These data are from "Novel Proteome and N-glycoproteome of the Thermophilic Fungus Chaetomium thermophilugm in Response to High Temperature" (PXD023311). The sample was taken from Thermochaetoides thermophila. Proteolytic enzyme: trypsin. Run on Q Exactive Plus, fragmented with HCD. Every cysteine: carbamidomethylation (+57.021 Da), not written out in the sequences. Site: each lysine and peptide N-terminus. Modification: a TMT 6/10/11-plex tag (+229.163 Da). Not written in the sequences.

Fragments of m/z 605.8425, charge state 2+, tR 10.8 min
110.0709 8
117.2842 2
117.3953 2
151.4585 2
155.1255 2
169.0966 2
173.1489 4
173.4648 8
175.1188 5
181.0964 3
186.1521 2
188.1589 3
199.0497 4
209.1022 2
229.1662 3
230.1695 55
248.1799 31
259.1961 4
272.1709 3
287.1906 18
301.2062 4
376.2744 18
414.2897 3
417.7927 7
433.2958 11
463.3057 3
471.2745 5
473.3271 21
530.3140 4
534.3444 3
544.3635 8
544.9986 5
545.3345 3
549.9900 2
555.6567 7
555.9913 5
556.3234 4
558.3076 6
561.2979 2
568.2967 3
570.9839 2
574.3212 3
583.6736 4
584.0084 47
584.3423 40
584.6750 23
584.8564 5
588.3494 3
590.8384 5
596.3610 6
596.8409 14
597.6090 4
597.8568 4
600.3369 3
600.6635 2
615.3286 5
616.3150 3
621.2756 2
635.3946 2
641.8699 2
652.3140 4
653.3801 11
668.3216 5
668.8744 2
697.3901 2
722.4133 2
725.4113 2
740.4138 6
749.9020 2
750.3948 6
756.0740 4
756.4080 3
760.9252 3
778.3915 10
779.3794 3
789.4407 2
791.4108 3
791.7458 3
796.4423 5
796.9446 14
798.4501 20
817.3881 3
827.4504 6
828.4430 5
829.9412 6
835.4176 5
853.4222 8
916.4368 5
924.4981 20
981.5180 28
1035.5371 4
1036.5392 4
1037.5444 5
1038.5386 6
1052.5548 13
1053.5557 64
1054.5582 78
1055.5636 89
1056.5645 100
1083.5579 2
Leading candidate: GPSSGYGK, 0.90
Modifications: only the fixed ones | Formula: C48[13C]8H89N11[15N]2O16 | Share of listed intensity explained: 20% | Cleavages seen: 7 of 7 | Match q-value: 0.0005 | Protein's organism: Chaetomium thermophilum
Ions assigned: 230.17 is intact tag, 924.50 is y7, 376.27 is y1, 287.19 is b1, 596.84 is parent-H2O 2+, 433.30 is y2, 653.38 is y4, 778.39 is b6, 740.41 is y5, 750.39 is a6, 596.36 is y3, 827.45 is y6, 558.31 is b4, 615.33 is b5, 471.27 is b3, 835.42 is b7, 259.20 is a1, 530.31 is a4